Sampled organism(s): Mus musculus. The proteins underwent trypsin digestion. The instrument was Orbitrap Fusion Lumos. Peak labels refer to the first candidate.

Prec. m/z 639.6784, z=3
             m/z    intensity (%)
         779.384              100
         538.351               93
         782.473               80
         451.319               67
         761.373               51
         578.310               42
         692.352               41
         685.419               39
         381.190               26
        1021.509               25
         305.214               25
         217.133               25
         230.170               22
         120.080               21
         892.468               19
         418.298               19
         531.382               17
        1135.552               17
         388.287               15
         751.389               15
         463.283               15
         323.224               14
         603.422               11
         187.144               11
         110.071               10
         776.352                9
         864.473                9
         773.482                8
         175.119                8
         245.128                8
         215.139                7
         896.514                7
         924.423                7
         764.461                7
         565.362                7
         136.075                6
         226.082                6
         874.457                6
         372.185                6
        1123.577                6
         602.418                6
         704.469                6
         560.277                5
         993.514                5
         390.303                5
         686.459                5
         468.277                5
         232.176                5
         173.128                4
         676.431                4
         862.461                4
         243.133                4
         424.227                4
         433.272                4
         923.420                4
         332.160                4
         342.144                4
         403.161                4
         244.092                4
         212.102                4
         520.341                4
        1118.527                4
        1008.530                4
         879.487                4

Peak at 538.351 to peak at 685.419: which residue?
The match is phenylalanine (F): gap 147.068, residue mass 147.068.

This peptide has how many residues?
Number of residues: 12.

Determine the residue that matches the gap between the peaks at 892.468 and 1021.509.
The gap equals 129.041 and corresponds to glutamate (E), which has a residue mass of 129.043.

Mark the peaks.
y1 = 451.319; y2 = 538.351; y3 = 685.419; y4 = 782.473; y5 = 896.514; b2 = 463.283; b3 = 578.310; b4 = 692.352; b5 = 779.384; b6 = 892.468; b7 = 1021.509; b8 = 1135.552; y2-18 = 520.341; y4-18 = 764.461; y5-17 = 879.487; y6-17 = 1008.530; b5-18 = 761.373; b6-18 = 874.457; b8-17 = 1118.527; a5 = 751.389; a6 = 864.473; a7 = 993.514; NP internal = 212.102; LE-28 internal = 215.139; PF-28 internal = 217.133; EN-18 internal = 226.082; LE internal = 243.133; EN internal = 244.092; PF internal = 245.128; PFS internal = 332.160; imm(F) = 120.080; tag ion = 305.214

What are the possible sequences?
  (tmtpro)-SADNSLENPFSK(tmtpro) 99%

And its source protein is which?
Disabled homolog 2 (Dab2, P98078), residues 727 to 738.

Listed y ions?
y1, y2, y3, y4 and y5.